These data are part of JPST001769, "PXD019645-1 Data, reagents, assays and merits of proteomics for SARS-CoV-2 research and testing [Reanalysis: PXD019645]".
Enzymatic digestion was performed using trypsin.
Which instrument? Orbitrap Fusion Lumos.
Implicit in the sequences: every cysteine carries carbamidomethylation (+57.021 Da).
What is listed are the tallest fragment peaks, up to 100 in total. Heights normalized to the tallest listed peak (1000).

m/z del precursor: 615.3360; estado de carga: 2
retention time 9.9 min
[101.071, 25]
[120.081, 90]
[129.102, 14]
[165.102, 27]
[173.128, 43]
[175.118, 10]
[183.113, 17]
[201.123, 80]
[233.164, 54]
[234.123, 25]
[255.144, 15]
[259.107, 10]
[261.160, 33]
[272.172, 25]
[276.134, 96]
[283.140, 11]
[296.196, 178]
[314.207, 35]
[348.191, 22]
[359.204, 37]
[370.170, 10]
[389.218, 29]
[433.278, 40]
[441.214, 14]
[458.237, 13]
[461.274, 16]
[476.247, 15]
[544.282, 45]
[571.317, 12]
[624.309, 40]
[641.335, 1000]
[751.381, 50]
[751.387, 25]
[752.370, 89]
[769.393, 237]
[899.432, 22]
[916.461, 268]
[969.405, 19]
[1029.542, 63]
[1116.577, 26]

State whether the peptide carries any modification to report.
No, there is none to report.

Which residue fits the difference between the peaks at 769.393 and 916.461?
The gap comes to 147.068. The residue that fits is phenylalanine (F), residue mass 147.068.

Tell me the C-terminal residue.
R = arginine.

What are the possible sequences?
{"LSLFQPGQSPR": "very high, 99%"}

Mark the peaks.
175.118 y1, 272.172 y2, 359.204 y3, 544.282 y5, 641.335 y6, 769.393 y7, 916.461 y8, 1029.542 y9, 1116.577 y10, 201.123 b2, 314.207 b3, 461.274 b4, 255.144 y2-NH3, 624.309 y6-NH3, 751.387 y7-H2O, 752.370 y7-NH3, 899.432 y8-NH3, 183.113 b2-H2O, 296.196 b3-H2O, 571.317 b5-H2O, 173.128 a2, 433.278 a4, 233.164 LF-CO internal, 261.160 LF internal, 276.134 FQ internal, 283.140 QPG internal, 348.191 SLF internal, 370.170 PGQS internal, 389.218 LFQ internal, 476.247 SLFQ internal, 101.071 imm(Q), 120.081 imm(F)

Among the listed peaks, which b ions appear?
b2, b3 and b4.